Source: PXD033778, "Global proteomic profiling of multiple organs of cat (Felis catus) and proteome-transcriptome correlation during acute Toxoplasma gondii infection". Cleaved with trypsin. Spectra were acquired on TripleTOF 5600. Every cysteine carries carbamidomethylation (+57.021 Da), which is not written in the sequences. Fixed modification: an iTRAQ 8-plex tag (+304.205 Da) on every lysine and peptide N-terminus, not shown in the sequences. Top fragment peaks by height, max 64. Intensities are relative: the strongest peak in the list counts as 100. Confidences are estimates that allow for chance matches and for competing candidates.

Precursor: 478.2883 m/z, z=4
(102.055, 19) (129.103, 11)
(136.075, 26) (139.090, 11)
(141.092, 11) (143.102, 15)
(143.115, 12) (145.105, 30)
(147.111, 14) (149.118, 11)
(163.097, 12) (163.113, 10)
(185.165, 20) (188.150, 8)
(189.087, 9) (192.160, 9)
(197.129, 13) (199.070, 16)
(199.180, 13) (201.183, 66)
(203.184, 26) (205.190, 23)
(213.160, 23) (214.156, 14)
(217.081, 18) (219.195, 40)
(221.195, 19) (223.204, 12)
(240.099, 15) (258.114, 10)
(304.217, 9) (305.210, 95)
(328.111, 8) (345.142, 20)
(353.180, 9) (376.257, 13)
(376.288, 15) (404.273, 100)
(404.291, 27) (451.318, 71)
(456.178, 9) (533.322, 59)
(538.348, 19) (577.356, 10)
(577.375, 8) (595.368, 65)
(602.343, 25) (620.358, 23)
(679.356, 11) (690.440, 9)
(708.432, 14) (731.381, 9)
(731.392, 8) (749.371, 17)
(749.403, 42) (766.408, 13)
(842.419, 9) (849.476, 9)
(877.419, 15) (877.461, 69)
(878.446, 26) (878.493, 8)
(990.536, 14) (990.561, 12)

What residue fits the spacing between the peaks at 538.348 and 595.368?
Subtraction gives 57.020, which matches the residue mass of glycine (G) (57.021).

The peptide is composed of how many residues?
The peptide is 12 residues long.

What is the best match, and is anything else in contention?
VESEQIVLIGSK (0.99)

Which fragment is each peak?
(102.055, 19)[immonium E] (129.103, 11)[unknown]
(136.075, 26)[unknown] (139.090, 11)[unknown]
(141.092, 11)[unknown] (143.102, 15)[unknown]
(143.115, 12)[unknown] (145.105, 30)[unknown]
(147.111, 14)[unknown] (149.118, 11)[unknown]
(163.097, 12)[unknown] (163.113, 10)[unknown]
(185.165, 20)[unknown] (188.150, 8)[unknown]
(189.087, 9)[unknown] (192.160, 9)[unknown]
(197.129, 13)[unknown] (199.070, 16)[unknown]
(199.180, 13)[unknown] (201.183, 66)[unknown]
(203.184, 26)[unknown] (205.190, 23)[unknown]
(213.160, 23)[unknown] (214.156, 14)[unknown]
(217.081, 18)[unknown] (219.195, 40)[unknown]
(221.195, 19)[unknown] (223.204, 12)[unknown]
(240.099, 15)[unknown] (258.114, 10)[unknown]
(304.217, 9)[unknown] (305.210, 95)[intact tag]
(328.111, 8)[unknown] (345.142, 20)[int(SEQ)]
(353.180, 9)[unknown] (376.257, 13)[unknown]
(376.288, 15)[a1] (404.273, 100)[b1]
(404.291, 27)[unknown] (451.318, 71)[y1]
(456.178, 9)[unknown] (533.322, 59)[b2]
(538.348, 19)[y2] (577.356, 10)[y3-H2O]
(577.375, 8)[unknown] (595.368, 65)[y3]
(602.343, 25)[b3-H2O] (620.358, 23)[b3]
(679.356, 11)[unknown] (690.440, 9)[y4-H2O]
(708.432, 14)[unknown] (731.381, 9)[unknown]
(731.392, 8)[b4-H2O] (749.371, 17)[unknown]
(749.403, 42)[b4] (766.408, 13)[unknown]
(842.419, 9)[unknown] (849.476, 9)[unknown]
(877.419, 15)[unknown] (877.461, 69)[b5]
(878.446, 26)[unknown] (878.493, 8)[unknown]
(990.536, 14)[b6] (990.561, 12)[unknown]

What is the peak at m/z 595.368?
m/z: 595.368 | Ion: y3 | Description: the last 3 residues (GSK), charge 1+

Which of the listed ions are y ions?
y1, y2 and y3.